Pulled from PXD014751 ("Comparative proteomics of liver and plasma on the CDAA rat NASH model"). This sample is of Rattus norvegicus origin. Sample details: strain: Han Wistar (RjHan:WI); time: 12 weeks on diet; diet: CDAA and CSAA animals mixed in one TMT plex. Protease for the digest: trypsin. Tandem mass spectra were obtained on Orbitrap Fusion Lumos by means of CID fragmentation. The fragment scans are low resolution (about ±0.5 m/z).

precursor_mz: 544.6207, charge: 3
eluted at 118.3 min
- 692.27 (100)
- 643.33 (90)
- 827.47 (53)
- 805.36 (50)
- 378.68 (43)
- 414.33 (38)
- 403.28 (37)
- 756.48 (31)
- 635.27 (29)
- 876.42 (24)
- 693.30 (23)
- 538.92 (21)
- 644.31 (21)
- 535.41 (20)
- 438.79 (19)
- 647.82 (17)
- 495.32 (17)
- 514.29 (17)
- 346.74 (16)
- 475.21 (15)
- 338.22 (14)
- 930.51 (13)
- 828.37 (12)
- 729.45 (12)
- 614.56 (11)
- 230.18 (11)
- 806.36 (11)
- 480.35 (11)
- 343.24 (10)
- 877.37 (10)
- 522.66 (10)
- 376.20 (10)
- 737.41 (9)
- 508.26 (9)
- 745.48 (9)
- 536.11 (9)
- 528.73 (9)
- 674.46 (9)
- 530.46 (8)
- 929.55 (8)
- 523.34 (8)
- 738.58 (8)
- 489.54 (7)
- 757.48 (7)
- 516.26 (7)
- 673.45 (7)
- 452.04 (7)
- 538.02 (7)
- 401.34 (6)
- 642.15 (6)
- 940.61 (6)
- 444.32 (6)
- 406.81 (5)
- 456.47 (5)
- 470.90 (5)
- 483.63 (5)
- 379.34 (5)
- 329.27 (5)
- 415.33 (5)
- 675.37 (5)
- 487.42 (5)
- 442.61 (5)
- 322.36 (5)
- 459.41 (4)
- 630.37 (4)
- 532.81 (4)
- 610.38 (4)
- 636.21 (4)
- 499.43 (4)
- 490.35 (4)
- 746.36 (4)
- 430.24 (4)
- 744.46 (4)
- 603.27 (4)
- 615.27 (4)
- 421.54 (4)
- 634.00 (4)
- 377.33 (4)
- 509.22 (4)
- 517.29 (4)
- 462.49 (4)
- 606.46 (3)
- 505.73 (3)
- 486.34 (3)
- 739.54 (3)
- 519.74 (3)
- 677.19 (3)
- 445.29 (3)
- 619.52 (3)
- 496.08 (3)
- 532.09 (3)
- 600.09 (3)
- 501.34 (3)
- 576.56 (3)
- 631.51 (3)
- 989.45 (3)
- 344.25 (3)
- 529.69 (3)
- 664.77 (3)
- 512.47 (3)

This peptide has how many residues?
It contains 13 residues.

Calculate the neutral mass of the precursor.
1630.840 Da, which is the difference m/z − 1.00728 multiplied by 3.

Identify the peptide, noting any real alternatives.
[TMT6plex]-GGGLELALGC[Carbamidomethyl]HYR
Est. probability: 99%

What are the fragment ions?
y2: 338.22
y5^2+: 346.74
b6^2+: 378.68
y6^2+: 403.28
b7^2+: 414.33
y7^2+: 438.79
y3: 475.21
y8^2+: 495.32
b4: 514.29
precursor-H2O^3+: 538.92
y4: 635.27
y4 iso1: 636.21
b5: 643.33
b5 iso1: 644.31
b11^2+: 647.82
y5: 692.27
y5 iso1: 693.30
b12^2+: 729.45
b6: 756.48
b6 iso1: 757.48
y6: 805.36
y6 iso1: 806.36
b7: 827.47
b7 iso1: 828.37
y7: 876.42
y7 iso1: 877.37
b8: 940.61
y8: 989.45

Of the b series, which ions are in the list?
b4, b5, b6, b7, b8, b11 and b12.